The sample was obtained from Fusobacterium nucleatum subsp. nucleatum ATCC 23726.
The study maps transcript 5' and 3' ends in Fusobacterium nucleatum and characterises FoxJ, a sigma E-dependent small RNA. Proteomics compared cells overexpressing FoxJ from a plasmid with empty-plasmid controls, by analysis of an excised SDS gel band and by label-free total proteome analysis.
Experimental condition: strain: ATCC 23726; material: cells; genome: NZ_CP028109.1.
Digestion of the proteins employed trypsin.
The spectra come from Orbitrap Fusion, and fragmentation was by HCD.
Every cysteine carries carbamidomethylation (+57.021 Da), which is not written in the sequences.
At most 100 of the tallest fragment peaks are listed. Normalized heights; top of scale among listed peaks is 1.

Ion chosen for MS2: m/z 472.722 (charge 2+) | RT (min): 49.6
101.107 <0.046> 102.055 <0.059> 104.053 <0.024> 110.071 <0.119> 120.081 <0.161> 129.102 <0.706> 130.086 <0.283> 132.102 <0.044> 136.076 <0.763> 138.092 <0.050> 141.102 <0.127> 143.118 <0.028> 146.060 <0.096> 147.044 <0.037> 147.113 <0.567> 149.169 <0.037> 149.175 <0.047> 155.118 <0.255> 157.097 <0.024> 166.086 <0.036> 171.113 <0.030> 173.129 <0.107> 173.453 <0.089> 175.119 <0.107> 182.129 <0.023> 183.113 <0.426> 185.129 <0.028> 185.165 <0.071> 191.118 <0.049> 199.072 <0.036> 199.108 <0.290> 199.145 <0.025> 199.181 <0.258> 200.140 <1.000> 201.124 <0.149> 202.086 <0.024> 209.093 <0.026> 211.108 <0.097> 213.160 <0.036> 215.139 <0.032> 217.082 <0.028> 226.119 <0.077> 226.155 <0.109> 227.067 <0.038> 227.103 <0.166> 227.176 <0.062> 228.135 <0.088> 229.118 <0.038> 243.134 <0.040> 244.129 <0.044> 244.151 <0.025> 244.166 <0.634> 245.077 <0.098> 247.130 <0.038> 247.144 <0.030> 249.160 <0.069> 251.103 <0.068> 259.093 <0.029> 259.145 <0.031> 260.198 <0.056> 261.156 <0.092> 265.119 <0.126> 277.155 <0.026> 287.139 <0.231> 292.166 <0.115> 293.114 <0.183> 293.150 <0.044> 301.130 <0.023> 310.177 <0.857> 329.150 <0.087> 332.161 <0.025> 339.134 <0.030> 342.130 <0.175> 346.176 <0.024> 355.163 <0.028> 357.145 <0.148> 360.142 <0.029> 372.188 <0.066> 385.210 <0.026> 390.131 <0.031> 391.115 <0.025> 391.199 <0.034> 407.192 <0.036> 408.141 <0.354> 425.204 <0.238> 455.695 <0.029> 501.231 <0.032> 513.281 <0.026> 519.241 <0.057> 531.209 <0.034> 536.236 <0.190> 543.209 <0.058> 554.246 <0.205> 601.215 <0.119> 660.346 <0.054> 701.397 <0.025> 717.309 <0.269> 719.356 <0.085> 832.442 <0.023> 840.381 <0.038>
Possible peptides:
1) NLYEDYK: 99%
Modified residues: none
Share of listed intensity explained: 48%
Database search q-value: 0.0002
Species: Fusobacterium nucleatum
Order not shown by the fragments: N1-L2
Labelled peaks:
101.107: Imm-K
102.055: Imm-E
129.102: y1-H2O
130.086: y1-NH3
136.076: Imm-Y
147.113: y1
200.140: a2
211.108: b2-NH3
228.135: b2
292.166: y2-H2O
293.150: y2-NH3
310.177: y2
390.131: internal-YED-H2O
391.199: b3
407.192: y3-H2O
408.141: internal-YED
425.204: y3
536.236: y4-H2O
554.246: y4
717.309: y5